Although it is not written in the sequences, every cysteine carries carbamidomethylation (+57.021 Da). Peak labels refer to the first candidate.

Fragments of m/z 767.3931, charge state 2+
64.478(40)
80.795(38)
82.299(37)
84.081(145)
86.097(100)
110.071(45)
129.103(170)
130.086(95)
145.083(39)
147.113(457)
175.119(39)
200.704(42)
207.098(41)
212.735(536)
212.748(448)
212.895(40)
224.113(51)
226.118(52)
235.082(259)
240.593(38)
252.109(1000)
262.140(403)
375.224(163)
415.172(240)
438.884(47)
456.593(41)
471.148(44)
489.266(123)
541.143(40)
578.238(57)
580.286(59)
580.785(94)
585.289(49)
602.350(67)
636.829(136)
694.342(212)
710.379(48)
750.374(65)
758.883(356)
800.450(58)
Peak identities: y(1) at 147.113, y(2) at 262.140, y(3) at 375.224, y(4) at 489.266, y(5) at 602.350, y(7) at 800.450, y(11)^2 at 710.379, b(2) at 252.109, b(3) at 415.172, b(4) at 578.238, b(9)^2 at 580.286, b(10)^2 at 636.829, b(11)^2 at 694.342, y(1)-H2O at 129.103, y(1)-NH3 at 130.086, b(2)-NH3 at 235.082, a(2) at 224.113, p-NH3^2 at 758.883, immonium K-NH3 at 84.081, immonium L/I at 86.097, immonium H at 110.071
Ranking:
- NHYYRPTINLDK	high, 99%
Molecular formula: C69H104N20O20
Matched intensity: 71%
Source protein: Large subunit ribosomal protein L27Ae (CNAG_03747, J9VFV3)
Observed mass: 1532.772 Da

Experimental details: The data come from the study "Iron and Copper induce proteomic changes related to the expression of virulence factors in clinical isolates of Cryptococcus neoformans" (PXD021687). Sample organism: Cryptococcus neoformans VNI. Experimental condition: strain: clinical isolate 2807 (VNI); material: cytoplasmic protein extract of yeast cells; medium: minimal medium. Protease for the digest: trypsin. Analysis was carried out on Q Exactive HF.